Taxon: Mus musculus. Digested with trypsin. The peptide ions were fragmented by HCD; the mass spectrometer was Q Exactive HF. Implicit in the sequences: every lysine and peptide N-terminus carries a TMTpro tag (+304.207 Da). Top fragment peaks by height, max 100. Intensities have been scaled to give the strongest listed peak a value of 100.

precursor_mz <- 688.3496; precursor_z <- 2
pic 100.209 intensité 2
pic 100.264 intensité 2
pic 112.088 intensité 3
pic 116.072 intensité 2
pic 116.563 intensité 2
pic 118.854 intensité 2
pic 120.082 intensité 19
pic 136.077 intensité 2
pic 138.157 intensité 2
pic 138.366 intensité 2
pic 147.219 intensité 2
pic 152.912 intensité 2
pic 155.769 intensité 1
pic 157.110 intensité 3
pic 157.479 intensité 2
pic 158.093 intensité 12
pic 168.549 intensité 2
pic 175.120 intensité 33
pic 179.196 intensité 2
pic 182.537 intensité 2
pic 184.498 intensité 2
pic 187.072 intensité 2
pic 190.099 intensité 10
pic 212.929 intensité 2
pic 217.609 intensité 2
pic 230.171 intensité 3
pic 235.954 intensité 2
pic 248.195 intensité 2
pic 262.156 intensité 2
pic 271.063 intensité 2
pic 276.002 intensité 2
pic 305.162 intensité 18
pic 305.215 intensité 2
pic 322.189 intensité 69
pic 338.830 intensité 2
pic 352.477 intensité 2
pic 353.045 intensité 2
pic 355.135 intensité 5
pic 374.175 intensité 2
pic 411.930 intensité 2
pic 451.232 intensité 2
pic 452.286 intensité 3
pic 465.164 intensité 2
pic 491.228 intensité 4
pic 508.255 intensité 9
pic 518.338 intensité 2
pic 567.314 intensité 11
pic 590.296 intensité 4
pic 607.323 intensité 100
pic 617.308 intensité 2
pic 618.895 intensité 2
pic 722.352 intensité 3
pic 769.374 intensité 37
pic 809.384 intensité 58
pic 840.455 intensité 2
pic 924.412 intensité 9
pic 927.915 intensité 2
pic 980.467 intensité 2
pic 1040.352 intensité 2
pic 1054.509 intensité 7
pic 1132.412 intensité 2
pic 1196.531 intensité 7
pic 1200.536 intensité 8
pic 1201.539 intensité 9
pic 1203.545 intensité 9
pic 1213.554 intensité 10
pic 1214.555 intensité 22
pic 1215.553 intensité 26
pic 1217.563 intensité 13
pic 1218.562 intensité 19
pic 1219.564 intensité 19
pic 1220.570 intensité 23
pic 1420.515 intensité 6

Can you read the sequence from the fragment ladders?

Taking the precursor at m/z 688.3496 with its charge of 2+, we get a neutral mass of 1374.685 Da.

In the y series, reading runs from the C-terminus and begins at water plus a proton (19.018):
y1 175.120: +156.102 = R
y2 322.189: +147.069 = F
y3 451.232: +129.043 = E
y4 508.255: +57.023 = G
y5 607.323: +99.068 = V
y6 722.352: +115.029 = D
y7 809.384: +87.032 = S
y8 924.412: +115.028 = D
Taking the last y ion from MH+ leaves 451.28 = F with the terminal +304.21

Start at 1.007 (a proton) and follow the b series from the N-terminus:
b1 452.286: +451.279 = F with the terminal +304.21
b2 567.314: +115.028 = D
b4 769.374: +202.060 = perhaps A + M, or C + V, or D + S (order unknown)
b? 1054.509: +285.135 = perhaps E + R, or V + W (order unknown)
From the last b ion to the whole peptide (MH+, less water): 303.17 = perhaps F + R (order unknown)

Calculated mass 1374.674 Da; matched peptide FDSDVGEFR.

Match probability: 0.99
Fragment ions: immonium R-17 (112.088), immonium F (120.082), y1-18 (157.110), y1-17 (158.093), y1 (175.120), int. GE (187.072), y2-17 (305.162), whole tag (305.215), y2 (322.189), y3 (451.232), b1 (452.286), y4-17 (491.228), y4 (508.255), b2 (567.314), y5-17 (590.296), y5 (607.323), y6 (722.352), b4 (769.374), y7 (809.384), y8 (924.412), b7 (1054.509)